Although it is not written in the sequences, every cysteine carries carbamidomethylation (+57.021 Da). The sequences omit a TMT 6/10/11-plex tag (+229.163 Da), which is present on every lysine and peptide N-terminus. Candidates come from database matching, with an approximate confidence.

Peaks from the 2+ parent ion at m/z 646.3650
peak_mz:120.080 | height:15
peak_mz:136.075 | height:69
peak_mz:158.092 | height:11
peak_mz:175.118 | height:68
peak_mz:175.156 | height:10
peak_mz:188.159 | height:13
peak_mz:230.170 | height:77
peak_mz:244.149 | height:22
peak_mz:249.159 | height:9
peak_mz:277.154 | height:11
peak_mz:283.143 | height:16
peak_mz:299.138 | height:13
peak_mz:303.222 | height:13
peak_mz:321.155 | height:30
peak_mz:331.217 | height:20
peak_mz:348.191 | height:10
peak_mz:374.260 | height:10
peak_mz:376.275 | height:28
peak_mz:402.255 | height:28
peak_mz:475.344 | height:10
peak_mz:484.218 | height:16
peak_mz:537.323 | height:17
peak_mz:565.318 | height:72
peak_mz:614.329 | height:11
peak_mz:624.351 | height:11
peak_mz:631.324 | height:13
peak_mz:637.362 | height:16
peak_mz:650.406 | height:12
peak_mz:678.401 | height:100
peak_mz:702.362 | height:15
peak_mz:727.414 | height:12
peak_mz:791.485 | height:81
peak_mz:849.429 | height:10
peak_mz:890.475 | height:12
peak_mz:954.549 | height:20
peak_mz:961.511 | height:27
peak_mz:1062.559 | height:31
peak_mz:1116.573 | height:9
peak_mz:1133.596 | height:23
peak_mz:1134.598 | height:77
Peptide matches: {"TAYLLYYR": 0.99}
Mods: only the fixed ones; Elemental formula: C60[13C]4H95N12[15N]O15; Mass error: -1.6 ppm; Share of listed intensity explained: 70%; Bond coverage: 7 of 7; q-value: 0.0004
Fragment ions:
imm. Y	136.075
y1-17	158.092
y1	175.118
intact tag	230.170
internal YL-28	249.159
internal YL	277.154
a1	303.222
y2-17	321.155
b1	331.217
internal AYL	348.191
a2	374.260
b2	402.255
y3-17	484.218
a3	537.323
b3	565.318
y4	614.329
precursor-18(2+)	637.362
a4	650.406
b4	678.401
y5	727.414
b5	791.485
y6	890.475
b6	954.549
y7	961.511

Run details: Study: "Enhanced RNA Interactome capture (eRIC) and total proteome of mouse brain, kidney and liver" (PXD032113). Sampled organism(s): Mus musculus. Sample details: strain: C57BL/6J; genotype: wild type. enzyme=trypsin. Mass spectrometer used: Orbitrap Fusion Lumos.